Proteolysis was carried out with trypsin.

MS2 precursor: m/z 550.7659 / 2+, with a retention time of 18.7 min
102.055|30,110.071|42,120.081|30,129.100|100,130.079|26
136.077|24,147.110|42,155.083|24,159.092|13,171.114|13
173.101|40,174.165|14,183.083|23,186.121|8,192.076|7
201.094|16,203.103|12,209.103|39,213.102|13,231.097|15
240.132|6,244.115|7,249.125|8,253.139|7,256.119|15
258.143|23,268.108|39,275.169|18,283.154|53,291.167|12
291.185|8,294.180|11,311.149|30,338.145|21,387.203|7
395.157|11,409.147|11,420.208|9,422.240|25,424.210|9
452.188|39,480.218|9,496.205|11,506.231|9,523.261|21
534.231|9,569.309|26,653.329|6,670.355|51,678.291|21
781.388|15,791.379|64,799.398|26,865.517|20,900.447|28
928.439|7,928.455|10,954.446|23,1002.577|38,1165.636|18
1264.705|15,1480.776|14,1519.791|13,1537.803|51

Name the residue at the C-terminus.
Lysine, K.

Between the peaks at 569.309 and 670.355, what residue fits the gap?
The separation is 101.046, consistent with threonine (T) at residue mass 101.048.

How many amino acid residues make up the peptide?
Its length is 9 residues.

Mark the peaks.
a1+ at 102.055; imm F at 120.081; y1-H2O+ at 129.100; y1+ at 147.110; y2-NH3+ at 258.143; y2+ at 275.169; y3+ at 422.240; y4+ at 569.309; y5-NH3+ at 653.329; y5+ at 670.355; y6-H2O+ at 781.388; y6+ at 799.398; y7+ at 900.447; y8-NH3+ at 954.446

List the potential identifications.
EATETFFQK (confident)

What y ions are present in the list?
y1, y2, y3, y4, y5, y6 and y7.

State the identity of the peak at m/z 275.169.
The ion at m/z 275.169 is y2+, corresponding to the last 2 residues (QK), charge 1+.